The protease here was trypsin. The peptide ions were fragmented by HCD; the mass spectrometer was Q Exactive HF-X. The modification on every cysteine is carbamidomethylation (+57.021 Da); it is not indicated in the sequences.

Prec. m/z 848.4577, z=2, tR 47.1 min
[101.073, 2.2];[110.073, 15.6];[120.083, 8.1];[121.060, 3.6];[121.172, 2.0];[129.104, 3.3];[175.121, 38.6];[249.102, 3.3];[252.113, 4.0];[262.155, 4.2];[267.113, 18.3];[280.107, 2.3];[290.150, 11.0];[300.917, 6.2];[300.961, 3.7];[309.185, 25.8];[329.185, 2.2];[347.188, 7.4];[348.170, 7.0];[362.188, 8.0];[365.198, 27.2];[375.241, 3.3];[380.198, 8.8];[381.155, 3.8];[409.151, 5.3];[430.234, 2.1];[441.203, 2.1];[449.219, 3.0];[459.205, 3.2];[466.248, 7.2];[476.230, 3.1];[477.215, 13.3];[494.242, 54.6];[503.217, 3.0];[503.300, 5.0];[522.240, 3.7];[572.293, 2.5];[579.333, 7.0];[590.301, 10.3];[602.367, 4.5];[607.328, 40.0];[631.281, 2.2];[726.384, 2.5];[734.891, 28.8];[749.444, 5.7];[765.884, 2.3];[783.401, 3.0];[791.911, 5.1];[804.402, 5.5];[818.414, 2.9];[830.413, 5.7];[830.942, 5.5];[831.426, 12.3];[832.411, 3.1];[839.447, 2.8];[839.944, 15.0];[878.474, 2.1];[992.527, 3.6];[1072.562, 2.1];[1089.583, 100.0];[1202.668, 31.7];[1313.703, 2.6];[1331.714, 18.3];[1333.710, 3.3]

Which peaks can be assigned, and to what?
Imm-Q 101.073
Imm-H 110.073
Imm-F 120.083
y1+ 175.121
internal HE-H2O 249.102
internal NH 252.113
y2+ 262.155
internal HE 267.113
internal QLS 329.185
b3-H2O+ 347.188
b3-NH3+ 348.170
internal HEL-H2O 362.188
b3+ 365.198
y3+ 375.241
internal HEL 380.198
internal NHE 381.155
a4+ 466.248
b4-H2O+ 476.230
b4-NH3+ 477.215
b4+ 494.242
y4+ 503.300
a5+ 579.333
b5-NH3+ 590.301
y5+ 602.367
b5+ 607.328
y12-NH3++ 726.384
y12++ 734.891
y6+ 749.444
y13-NH3++ 783.401
y13++ 791.911
p-H2O++ 839.447
p-NH3++ 839.944
y8+ 992.527
y9-NH3+ 1072.562
y9+ 1089.583
y10+ 1202.668
y11-H2O+ 1313.703
y11+ 1331.714

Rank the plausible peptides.
1. LNHELPNEFVQLSR, probability 99%

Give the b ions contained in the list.
b3, b4 and b5.

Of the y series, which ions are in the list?
y1, y2, y3, y4, y5, y6, y8, y9, y10, y11, y12 and y13.

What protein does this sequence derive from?
Septation ring formation regulator EzrA (CNY62_09255, A0A291KI27, Brochothrix thermosphacta), residues 237 to 250 (other genes whose proteins hold it: 1).

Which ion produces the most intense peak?
Identity of m/z 1089.583: y9+ - the last 9 residues (PNEFVQLSR), charge 1+.